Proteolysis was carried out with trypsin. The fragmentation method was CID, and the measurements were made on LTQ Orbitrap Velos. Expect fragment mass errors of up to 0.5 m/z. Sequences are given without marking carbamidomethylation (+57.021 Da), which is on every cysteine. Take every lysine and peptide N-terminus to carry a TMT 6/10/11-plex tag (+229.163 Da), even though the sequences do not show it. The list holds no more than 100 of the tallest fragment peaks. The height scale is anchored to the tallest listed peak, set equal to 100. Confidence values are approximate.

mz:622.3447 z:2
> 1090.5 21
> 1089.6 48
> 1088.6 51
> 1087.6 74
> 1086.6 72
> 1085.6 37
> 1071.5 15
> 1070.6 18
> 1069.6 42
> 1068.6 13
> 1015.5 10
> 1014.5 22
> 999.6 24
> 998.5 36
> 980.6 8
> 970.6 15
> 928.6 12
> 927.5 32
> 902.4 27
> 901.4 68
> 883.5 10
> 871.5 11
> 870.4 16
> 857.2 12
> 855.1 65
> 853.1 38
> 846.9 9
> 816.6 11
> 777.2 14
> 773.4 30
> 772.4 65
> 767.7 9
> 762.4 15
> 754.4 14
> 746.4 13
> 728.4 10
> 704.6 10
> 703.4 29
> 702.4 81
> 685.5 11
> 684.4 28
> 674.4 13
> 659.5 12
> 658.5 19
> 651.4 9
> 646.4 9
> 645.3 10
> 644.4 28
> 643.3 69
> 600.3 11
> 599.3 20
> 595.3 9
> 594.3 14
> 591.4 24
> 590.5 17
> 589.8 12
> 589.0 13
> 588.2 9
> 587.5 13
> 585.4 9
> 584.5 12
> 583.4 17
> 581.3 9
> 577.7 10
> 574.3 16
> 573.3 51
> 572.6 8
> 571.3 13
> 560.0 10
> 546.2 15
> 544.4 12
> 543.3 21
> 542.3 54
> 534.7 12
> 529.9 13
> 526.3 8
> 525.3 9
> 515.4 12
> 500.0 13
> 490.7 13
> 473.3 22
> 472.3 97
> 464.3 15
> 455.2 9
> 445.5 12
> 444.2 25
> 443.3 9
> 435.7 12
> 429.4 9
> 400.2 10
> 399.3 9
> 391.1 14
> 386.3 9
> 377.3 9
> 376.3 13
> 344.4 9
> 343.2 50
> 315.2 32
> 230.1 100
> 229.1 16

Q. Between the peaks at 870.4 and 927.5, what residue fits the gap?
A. Spacing 57.1 -> glycine (G), residue mass 57.0.

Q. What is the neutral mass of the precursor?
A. First m/z − 1.00728, then × 2: 1242.675 Da.

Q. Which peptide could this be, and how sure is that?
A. LEETPAGAAR
Probability correct: 99%

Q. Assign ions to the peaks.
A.
472.3 b2
702.4 b4
643.3 y7
901.4 y9
772.4 y8
542.3 y6
573.3 a3
343.2 b1
1069.6 b9
998.5 b8
315.2 a1
927.5 b7
773.4 y8 isotope
703.4 b4 isotope
644.4 y7 isotope
684.4 b4-H2O
902.4 y9 isotope
444.2 a2
999.6 b8 isotope
473.3 b2 isotope
543.3 y6 isotope
1070.6 b9 isotope
583.4 b3-H2O
870.4 b6
229.1 y2-NH3
754.4 y8-H2O
674.4 a4
928.6 b7 isotope
685.5 b4-H2O isotope
871.5 b6 isotope
525.3 y6-NH3

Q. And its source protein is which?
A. K Homology domain-containing protein (PECAL_6P08400, A0A8J2T296), residues 264 to 273 (other genes whose proteins hold it: 1).

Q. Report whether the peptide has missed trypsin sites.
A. Missed cleavages: none.

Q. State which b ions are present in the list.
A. b1, b2, b4, b6, b7, b8 and b9.

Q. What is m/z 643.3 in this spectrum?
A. m/z 643.3 corresponds to y7, i.e. the last 7 residues (TPAGAAR), charge 1+.